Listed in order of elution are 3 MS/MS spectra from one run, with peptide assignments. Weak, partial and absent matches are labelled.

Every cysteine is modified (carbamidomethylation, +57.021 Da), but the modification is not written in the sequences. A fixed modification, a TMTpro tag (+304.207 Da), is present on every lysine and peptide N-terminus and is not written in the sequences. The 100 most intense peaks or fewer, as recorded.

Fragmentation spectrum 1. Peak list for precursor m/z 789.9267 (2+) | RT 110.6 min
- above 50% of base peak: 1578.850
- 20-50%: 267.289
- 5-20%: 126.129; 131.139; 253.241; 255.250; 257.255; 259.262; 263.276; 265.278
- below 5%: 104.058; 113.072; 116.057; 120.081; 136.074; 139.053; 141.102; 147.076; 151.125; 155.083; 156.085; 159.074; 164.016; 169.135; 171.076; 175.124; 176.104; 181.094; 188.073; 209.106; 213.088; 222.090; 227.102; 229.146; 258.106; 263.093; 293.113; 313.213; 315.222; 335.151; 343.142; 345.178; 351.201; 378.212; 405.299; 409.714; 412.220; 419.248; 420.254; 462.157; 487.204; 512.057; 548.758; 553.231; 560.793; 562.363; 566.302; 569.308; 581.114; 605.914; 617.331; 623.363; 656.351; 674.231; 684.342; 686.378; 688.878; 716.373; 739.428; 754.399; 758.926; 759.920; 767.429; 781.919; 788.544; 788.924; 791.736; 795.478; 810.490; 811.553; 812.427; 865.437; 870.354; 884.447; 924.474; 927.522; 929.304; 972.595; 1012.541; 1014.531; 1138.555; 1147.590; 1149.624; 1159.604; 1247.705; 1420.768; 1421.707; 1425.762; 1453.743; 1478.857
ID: DFSIPGVSPAER
How sure: 60%
Other candidates: none in contention
Peaks accounted for:
immonium F 120.081
reporter ion 126.129
reporter ion 131.139
a4 739.428
b4 767.429
y8 812.427
y10 1012.541
y11 1159.604
prec 1578.850

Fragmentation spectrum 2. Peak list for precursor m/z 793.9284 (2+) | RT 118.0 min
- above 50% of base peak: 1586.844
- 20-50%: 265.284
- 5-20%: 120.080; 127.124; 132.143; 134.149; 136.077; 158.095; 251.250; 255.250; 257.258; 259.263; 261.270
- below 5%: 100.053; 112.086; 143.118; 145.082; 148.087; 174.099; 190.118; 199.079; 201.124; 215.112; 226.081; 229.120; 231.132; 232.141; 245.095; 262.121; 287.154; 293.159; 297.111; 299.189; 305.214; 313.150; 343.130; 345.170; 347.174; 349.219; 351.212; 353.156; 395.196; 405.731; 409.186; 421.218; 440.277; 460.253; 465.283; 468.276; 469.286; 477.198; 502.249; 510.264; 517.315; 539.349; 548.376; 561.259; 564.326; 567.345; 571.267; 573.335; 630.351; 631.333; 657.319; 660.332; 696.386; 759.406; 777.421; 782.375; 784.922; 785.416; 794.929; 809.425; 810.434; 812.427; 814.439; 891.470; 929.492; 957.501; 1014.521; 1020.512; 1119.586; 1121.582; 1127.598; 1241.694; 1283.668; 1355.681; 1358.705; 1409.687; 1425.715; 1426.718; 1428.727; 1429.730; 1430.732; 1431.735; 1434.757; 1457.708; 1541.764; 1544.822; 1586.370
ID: YVENFGLIDGR
How sure: 90%
Other candidates: none in contention
Precursor error: -0.2 ppm
Bonds covered: 9 of 10
Peaks accounted for:
immonium R-NH3 112.086
immonium F 120.080
reporter ion 127.124
reporter ion 132.143
reporter ion 134.149
immonium Y 136.077
y1-NH3 158.095
y2-NH3 215.112
y2 232.141
intact tag 305.214
y3 347.174
a1 440.277
y4 460.253
b1 468.276
y9-NH3 2+ 502.249
a2 539.349
b2 567.345
y5 573.335
y6 630.351
b3 696.386
y7-H2O 759.406
y7 777.421
prec-H2O 2+ 784.922
prec-NH3 2+ 785.416
b4 810.434
y8 891.470
b5 957.501
b6 1014.521
y9 1020.512
y10 1119.586
b7 1127.598
prec 1586.844

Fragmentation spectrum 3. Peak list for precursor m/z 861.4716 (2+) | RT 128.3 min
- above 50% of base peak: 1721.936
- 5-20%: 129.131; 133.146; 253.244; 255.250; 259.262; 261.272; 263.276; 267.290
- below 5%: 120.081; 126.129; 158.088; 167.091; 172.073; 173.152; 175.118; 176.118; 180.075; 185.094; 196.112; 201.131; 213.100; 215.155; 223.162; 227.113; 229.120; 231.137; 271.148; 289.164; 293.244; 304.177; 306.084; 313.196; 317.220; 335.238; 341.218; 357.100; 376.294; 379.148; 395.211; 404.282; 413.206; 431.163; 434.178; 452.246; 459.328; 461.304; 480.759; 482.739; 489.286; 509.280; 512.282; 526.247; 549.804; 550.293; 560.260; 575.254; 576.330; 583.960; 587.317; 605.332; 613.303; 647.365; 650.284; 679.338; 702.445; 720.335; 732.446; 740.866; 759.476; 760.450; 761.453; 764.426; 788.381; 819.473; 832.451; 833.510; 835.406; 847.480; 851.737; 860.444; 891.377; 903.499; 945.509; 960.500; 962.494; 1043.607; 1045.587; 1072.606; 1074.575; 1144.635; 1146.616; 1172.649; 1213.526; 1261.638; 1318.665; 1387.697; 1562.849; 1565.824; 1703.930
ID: VGDAIPSVEVFER
How sure: 90%
Other candidates: none in contention
Precursor error: -2.0 ppm
Bonds covered: 8 of 12
Protein's organism: Cricetulus griseus
Peaks accounted for:
immonium F 120.081
reporter ion 126.129
reporter ion 129.131
reporter ion 133.146
y1 175.118
a1 376.294
b1 404.282
b2 461.304
y4 550.293
b3 576.330
b4 647.365
y5 679.338
b5 760.450
b5 isotope 761.453
y8 962.494
b8 1043.607
y10 1146.616
b9 1172.649
y11 1261.638
y12 1318.665
prec 1721.936

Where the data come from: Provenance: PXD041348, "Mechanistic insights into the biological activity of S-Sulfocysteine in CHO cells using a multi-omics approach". The sample was obtained from Cricetulus griseus. Cell pellets lysed in RIPA, reduced/alkylated, on-bead trypsin digestion (KingFisher), TMTpro 16plex labeling, mixed, high-pH reversed-phase fractionation; nanoLC on Aurora C18 column with timsTOF Pro in DDA-PASEF positive mode. Sample details: run type: fraction series; strain: CHO-K1 GS; material: cells; extract: tryptic peptides, high pH reversed-phase fraction; fraction: fraction 2. For digestion, trypsin was used. Measured on timsTOF Pro.